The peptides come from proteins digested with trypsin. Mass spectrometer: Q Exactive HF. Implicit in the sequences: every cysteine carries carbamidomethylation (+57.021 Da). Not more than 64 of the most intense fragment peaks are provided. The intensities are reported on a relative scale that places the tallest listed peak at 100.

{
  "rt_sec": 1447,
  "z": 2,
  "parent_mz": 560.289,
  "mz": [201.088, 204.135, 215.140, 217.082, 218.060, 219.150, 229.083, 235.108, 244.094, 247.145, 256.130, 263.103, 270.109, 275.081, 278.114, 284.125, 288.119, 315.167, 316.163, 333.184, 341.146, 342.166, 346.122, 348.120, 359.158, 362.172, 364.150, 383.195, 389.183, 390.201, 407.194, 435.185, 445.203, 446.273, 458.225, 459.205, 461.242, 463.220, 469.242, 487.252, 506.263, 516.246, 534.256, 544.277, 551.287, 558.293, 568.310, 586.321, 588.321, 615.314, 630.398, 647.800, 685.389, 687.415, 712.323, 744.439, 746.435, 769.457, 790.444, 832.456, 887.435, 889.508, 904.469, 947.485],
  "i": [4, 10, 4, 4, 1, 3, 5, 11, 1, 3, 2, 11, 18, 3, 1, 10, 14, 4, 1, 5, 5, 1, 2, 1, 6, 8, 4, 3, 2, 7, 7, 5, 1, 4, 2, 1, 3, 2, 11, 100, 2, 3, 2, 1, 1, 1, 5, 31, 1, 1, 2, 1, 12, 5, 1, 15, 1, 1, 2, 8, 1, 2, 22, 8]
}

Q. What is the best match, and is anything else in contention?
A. ATDFVVPGEGK
Estimated confidence: 99%
Other contenders: n/a

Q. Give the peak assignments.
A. y5 487.252, y6 586.321, b3-H2O 270.109, b3 288.119, y7 685.389, int. DF 263.103, y5-H2O 469.242, int. DF-CO 235.108, int. PGE 284.125, y2 204.135, y9 947.485, int. DFV 362.172, y8 832.456, y4 390.201, a4 407.194, b4 435.185, int. PGEG 341.146, y6-H2O 568.310, int. TDF 364.150, int. TD 217.082, y3-H2O 315.167, int. FV-CO 219.150, int. FV 247.145, int. DFVV 461.242, b5-H2O 516.246, int. VPGE 383.195, a5 506.263, b5 534.256, int. TDFV 463.220, int. GEG 244.094, b6-H2O 615.314, prec-H2O²⁺ 551.287
Likely co-fragmented peptide: TLCGGALISAR/2 at m/z 559.81, with b2 215.140, y4 446.273, y6 630.398, y7 687.415, y8 744.439, y9 904.469